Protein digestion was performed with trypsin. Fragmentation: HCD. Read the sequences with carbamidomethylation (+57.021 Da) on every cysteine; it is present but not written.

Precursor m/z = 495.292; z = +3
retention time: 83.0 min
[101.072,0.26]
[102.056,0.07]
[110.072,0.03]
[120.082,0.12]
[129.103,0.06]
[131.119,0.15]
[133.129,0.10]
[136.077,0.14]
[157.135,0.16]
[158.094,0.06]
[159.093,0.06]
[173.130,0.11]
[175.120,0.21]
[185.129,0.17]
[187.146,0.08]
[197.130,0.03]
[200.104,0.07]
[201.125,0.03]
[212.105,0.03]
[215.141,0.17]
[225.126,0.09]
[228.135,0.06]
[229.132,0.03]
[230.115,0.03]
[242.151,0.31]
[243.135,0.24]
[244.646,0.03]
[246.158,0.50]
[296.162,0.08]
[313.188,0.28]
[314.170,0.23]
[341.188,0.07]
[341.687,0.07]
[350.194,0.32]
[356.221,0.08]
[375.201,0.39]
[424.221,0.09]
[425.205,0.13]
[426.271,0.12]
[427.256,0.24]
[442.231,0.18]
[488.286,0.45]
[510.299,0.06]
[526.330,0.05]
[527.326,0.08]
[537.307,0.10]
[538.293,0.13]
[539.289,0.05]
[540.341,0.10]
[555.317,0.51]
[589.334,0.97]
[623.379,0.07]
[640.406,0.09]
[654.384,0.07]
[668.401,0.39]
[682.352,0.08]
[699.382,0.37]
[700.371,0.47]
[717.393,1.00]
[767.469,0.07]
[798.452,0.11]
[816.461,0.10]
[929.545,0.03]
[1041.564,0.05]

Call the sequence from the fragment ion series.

In neutral form, the 3+ precursor at m/z 495.292 has a mass of 1482.854 Da.

Reading from the C-terminal end, the y series starts at water plus a proton (19.018):
y1 175.120: +156.102 = R
y2 246.158: +71.038 = A
y3 375.201: +129.043 = E
y4 488.286: +113.085 = L/I
y5 589.334: +101.048 = T
y6 717.393: +128.059 = Q
y7 816.461: +99.068 = V
y8 929.545: +113.084 = L/I
Delta (MH+ - last y): 554.32 = a gap, not read here

Reading the b ions from the N-terminus, with a proton (1.007) as the start:
b2 242.151: +241.144 = possibly L/I + Q (order not shown)
b3 313.188: +71.037 = A
b4 426.271: +113.083 = L/I
b5 555.317: +129.046 = E
b6 668.401: +113.084 = L/I
b7 767.469: +99.068 = V

Together the steps give <gap 241.144>ALELVQTLEAR, with each open stretch written as its mass. Mass does not tell L from I, so L stands for either.

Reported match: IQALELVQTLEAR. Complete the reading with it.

- IQ: calculated 241.143, observed 241.144
Calculated mass 1482.841 Da; observed 1482.854 Da.

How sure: 0.99
Peak labels: 101.072 immonium Q, 102.056 immonium E, 157.135 internal AL-CO, 158.094 y1-NH3, 175.120 y1, 185.129 internal AL, 187.146 internal TL-CO, 197.130 internal TL-H2O, 200.104 internal QA, 212.105 internal QT-H2O, 215.141 internal TL, 225.126 b2-NH3, 228.135 internal VQ, 229.132 y2-NH3, 230.115 internal QT, 242.151 b2, 243.135 internal LE, 244.646 y4^2, 246.158 y2, 296.162 b3-NH3, 313.188 b3, 314.170 internal ALE, 350.194 y6-H2O^2, 356.221 internal LEL, 375.201 y3, 426.271 b4, 427.256 internal ALEL, 442.231 internal QALE, 488.286 y4, 527.326 a5, 537.307 b5-H2O, 538.293 b5-NH3, 555.317 b5, 589.334 y5, 640.406 a6, 668.401 b6, 699.382 y6-H2O, 700.371 y6-NH3, 717.393 y6, 767.469 b7, 798.452 y7-H2O, 816.461 y7, 929.545 y8, 1041.564 y9-NH3